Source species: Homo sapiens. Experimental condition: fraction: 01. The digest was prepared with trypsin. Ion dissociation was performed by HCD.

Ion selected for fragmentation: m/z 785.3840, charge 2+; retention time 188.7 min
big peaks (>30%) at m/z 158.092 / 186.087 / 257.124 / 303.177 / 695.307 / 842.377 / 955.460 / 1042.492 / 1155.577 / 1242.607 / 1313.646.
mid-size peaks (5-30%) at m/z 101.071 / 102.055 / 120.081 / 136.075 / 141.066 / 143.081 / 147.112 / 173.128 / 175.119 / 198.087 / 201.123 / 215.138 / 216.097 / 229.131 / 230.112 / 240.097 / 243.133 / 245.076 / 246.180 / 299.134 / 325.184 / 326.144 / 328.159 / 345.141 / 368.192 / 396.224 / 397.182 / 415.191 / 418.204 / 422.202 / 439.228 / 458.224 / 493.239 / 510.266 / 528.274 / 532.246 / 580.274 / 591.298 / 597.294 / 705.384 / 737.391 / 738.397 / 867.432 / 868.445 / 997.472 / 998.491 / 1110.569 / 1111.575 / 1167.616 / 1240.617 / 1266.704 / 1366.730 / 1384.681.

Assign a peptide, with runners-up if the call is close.
NAAASLSLFYNN[+0.9840]GAR - 99%

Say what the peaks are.
120.081 = immonium F | 136.075 = immonium Y | 143.081 = int. AA | 158.092 = a2 | 173.128 = int. SL-CO | 175.119 = y1 | 186.087 = b2 | 201.123 = int. SL | 229.131 = a3 | 230.112 = int. AAS | 240.097 = b3-NH3 | 257.124 = b3 | 303.177 = y3 | 328.159 = b4 | 397.182 = b5-H2O | 415.191 = b5 | 418.204 = y4 | 510.266 = b6-H2O | 528.274 = b6 | 532.246 = y5 | 597.294 = b7-H2O | 695.307 = y6 | 842.377 = y7 | 955.460 = y8 | 1042.492 = y9 | 1155.577 = y10 | 1242.607 = y11 | 1313.646 = y12 | 1384.681 = y13

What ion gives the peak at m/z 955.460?
The peak at m/z 955.460 is the ion y8, which here means the last 8 residues (LFYNNGAR), charge 1+.

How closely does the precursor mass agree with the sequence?
Theoretical m/z = 785.3864, thus error = -3.1 ppm.

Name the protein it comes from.
Laminin subunit alpha-5 (LAMA5, O15230), residues 1422 to 1436.

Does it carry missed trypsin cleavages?
No missed cleavages.